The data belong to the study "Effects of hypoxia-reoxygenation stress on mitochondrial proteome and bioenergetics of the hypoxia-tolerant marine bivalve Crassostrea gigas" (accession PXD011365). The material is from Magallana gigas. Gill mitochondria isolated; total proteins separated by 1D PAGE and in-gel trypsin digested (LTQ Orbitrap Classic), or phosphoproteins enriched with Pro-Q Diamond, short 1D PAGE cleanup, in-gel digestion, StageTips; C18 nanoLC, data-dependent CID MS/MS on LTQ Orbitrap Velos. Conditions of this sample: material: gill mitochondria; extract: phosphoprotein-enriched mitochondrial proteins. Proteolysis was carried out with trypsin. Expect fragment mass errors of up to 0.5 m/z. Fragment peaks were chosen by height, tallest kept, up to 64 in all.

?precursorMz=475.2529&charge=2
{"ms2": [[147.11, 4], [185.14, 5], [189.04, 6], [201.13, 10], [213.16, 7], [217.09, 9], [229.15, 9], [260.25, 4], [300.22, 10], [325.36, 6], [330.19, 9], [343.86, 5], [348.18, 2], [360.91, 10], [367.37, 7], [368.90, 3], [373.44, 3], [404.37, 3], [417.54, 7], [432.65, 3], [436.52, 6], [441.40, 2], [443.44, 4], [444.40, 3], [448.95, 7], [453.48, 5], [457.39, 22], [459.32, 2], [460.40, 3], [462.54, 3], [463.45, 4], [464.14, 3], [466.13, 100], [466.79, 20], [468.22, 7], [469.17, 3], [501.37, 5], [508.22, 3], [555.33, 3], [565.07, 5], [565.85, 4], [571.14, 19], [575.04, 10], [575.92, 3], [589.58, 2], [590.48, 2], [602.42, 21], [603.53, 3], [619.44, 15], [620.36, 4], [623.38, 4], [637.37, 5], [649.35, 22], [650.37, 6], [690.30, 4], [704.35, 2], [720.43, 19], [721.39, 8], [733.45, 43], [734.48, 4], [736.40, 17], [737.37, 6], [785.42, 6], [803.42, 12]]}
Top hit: DTMTQILK (confidence 0.99)
PTMs: none
Formula: C40H72N10O14S
Theoretical neutral mass: 948.4950 Da
Share of listed intensity explained: 41%
Bond coverage: 6 of 7
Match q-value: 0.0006
Fragment ions: y1 = 147.11, a2 = 189.04, b2 = 217.09, y2 = 260.25, b3-H2O = 330.19, b3 = 348.18, y3 = 373.44, p-H2O(2+) = 466.13, y4 = 501.37, y5 = 602.42, y5 M+1 = 603.53, b6 = 690.30, y6 = 733.45, y6 M+1 = 734.48, b7-H2O = 785.42, b7 = 803.42